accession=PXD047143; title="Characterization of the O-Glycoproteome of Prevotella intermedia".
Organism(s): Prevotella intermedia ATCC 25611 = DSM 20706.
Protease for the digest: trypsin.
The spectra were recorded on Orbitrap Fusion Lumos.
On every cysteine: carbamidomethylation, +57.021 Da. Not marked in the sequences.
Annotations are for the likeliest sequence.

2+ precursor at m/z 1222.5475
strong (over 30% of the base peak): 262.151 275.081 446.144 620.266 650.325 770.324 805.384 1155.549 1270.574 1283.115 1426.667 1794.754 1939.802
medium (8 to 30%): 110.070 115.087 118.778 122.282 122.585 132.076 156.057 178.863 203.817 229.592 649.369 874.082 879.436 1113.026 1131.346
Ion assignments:
770.324,y6
1155.549,y10
1270.574,y11 +D
1426.667,y13 +GV
275.081,b2 +NC
446.144,b4 +GN
Proposed sequence: NCGNLSEIEGVDGTVKYDDETK at M+1, fairly high
Mods: only the fixed ones
Theoretical neutral mass: 2442.0857 Da